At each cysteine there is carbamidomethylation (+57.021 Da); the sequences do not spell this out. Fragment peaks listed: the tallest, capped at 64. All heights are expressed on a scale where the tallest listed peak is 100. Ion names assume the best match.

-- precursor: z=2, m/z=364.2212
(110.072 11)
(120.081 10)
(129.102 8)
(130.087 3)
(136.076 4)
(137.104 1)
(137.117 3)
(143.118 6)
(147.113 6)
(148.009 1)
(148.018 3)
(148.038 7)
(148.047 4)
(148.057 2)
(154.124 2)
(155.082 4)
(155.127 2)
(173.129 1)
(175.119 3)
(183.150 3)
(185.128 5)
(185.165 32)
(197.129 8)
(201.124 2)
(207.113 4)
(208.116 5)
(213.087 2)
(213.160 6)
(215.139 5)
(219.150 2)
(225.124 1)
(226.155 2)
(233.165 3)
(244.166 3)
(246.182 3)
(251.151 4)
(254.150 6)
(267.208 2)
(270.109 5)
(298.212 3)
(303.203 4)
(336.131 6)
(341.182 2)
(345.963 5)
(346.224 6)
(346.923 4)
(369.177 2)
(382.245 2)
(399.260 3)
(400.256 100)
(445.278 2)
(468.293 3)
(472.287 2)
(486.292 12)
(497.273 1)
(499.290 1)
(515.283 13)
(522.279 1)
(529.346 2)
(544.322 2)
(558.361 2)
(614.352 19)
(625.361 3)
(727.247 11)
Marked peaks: 129.102 (y1-H2O+) | 130.087 (y1-NH3+) | 147.113 (y1+) | 155.082 (int. PG) | 185.165 (a2+) | 213.087 (int. DP) | 213.160 (b2+) | 246.182 (y2+) | 254.150 (int. PGV) | 270.109 (int. DPG) | 303.203 (y3+) | 369.177 (int. VDPG) | 382.245 (y4-H2O+) | 400.256 (y4+) | 497.273 (y5-H2O+) | 515.283 (y5+) | 614.352 (y6+)
Suggested sequence: LVDPGVK
Match probability: 0.99
Other candidates: -
Modified residues: none | Chemical formula: C33H58N8O10 | Error: +0.4 ppm | Matched intensity: 54% | Cleavages seen: 6 of 6 | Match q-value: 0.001 | Protein: Signal recognition particle subunit SRP54 (SRP54, P61011) | Position in protein: 86-92 | Order taken from the database: none

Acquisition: The analysed material came from Homo sapiens. Experimental condition: strain: Jurkat T cells with heavy-labelled Raji B cells; material: PD-1-OST affinity-purified complexes from cell lysate; extract: Strep-Tactin affinity purification. Enzyme: trypsin. The peptides were measured on Orbitrap Fusion Lumos. Processing: isotope clusters collapsed and converted to charge 1; other peaks left as measured.